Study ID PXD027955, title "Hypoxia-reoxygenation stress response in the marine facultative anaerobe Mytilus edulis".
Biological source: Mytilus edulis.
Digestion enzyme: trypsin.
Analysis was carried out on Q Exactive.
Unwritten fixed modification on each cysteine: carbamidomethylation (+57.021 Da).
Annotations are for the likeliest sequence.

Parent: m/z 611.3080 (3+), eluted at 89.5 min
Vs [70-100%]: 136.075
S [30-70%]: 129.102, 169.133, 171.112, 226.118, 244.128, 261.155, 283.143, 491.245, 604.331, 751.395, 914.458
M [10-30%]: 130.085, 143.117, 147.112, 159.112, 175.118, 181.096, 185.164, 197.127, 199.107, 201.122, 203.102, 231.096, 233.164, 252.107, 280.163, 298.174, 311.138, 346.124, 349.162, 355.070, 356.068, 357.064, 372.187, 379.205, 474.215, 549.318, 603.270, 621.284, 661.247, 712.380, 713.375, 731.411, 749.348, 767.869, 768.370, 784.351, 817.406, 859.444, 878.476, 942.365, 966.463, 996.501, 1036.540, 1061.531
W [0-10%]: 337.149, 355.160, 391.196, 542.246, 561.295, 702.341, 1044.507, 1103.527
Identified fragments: 129.102 = y1-H2O | 130.085 = y1-NH3 | 136.075 = imm. Y | 147.112 = y1 | 169.133 = PV-CO internal | 171.112 = a2 | 181.096 = b2-H2O | 197.127 = PV internal | 199.107 = b2 | 201.122 = VT internal | 203.102 = TE-CO internal | 231.096 = TE internal | 244.128 = y2-NH3 | 261.155 = y2 | 280.163 = b3-H2O | 283.143 = FY-CO internal | 298.174 = b3 | 311.138 = FY internal | 346.124 = TED internal | 372.187 = y3-H2O | 391.196 = DKF internal | 474.215 = y4-NH3 | 491.245 = y4 | 542.246 = PVTED internal | 604.331 = y5 | 751.395 = y6 | 767.869 = y12(2+) | 768.370 = y12(2+) 13C | 817.406 = y13(2+) | 914.458 = y7 | 1044.507 = y8-NH3 | 1061.531 = y8
Match: TPVTEDKFYFLTENK
Estimated confidence: 99%
Alternatives: nothing close
Modified residues: none
Chemical formula: C85H126N18O27
Theoretical neutral mass: 1830.9040 Da
Precursor error: -1.0 ppm
Matched intensity: 63%
Backbone bonds with an ion: 9 of 14
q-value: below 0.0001
Protein match: Electron transfer flavoprotein-ubiquinone oxidoreductase (MEDL_55155, A0A8S3UL54)